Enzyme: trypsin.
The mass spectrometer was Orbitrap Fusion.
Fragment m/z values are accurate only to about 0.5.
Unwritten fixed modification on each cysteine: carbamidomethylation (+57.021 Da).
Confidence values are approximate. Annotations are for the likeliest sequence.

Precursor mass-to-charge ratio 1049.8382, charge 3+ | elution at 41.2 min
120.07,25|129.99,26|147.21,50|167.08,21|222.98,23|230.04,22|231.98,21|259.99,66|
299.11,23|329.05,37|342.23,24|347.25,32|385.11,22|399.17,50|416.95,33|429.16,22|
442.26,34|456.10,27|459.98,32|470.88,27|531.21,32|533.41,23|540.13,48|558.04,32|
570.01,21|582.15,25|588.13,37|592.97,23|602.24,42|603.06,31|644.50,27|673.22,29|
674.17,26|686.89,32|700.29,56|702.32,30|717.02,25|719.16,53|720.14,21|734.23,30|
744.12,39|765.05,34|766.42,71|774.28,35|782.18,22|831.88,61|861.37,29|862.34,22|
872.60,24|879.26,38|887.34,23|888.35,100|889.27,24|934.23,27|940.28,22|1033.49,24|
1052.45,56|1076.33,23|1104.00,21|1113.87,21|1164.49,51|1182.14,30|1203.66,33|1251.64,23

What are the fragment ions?
y3 +TVK 347.25; y5 +AL 531.21; y6 +A 602.24; y7 +A 673.22; y8 +T 774.28; y9 +N 888.35; y11 +LY 1164.49; y12 +S 1251.64; b2 +MQ 259.99; b5 +SLQ 588.13; b6 +M 719.16; b7 +C 879.26; b14^2 831.88; y1-17 129.99; y10-18 1033.49; a2 231.98; b4 or y4 459.98; immonium F 120.07; b6+i 720.14; y9+i 889.27

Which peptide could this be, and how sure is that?
1. MQSLQMCPEDESIIFSSLYNTAAALTVK (99%)

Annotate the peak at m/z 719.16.
The annotation at m/z 719.16 is b6, which stands for the first 6 residues (MQSLQM), charge 1+.

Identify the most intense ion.
That peak, m/z 888.35, is y9: the last 9 residues (NTAAALTVK), charge 1+.

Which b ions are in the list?
b2, b5, b6, b7 and b14.

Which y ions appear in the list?
y3, y5, y6, y7, y8, y9, y11 and y12.